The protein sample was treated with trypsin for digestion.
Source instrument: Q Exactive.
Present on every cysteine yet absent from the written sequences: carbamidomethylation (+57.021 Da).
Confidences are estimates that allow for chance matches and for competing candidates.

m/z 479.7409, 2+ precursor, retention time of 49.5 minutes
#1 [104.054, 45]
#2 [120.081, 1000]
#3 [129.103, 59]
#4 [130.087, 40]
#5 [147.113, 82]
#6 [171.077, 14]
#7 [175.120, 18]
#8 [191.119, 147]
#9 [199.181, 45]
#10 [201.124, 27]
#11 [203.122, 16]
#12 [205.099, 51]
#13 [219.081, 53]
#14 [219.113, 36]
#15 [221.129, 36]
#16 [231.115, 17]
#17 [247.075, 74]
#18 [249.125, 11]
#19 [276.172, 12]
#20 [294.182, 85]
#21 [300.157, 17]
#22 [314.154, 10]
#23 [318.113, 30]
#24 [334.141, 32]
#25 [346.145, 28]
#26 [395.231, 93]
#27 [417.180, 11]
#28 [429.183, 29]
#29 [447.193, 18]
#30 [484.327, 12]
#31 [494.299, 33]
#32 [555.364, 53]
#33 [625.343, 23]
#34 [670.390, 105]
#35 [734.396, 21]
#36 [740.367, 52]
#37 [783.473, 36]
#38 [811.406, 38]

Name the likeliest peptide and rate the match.
FADMVTFK, probability 0.99

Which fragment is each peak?
104.054	imm(M)
120.081	imm(F)
129.103	y1-H2O
130.087	y1-NH3
147.113	y1
191.119	a2
201.124	internal VT
203.122	internal MV-CO
219.081	internal DM-CO
219.113	b2
221.129	internal TF-CO
231.115	internal MV
247.075	internal DM
249.125	internal TF
276.172	y2-H2O
294.182	y2
318.113	internal ADM
334.141	b3
346.145	internal DMV
395.231	y3
417.180	internal ADMV
447.193	internal DMVT
494.299	y4
625.343	y5
740.367	y6
811.406	y7

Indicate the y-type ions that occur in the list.
y1, y2, y3, y4, y5, y6 and y7.

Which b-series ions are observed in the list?
b2 and b3.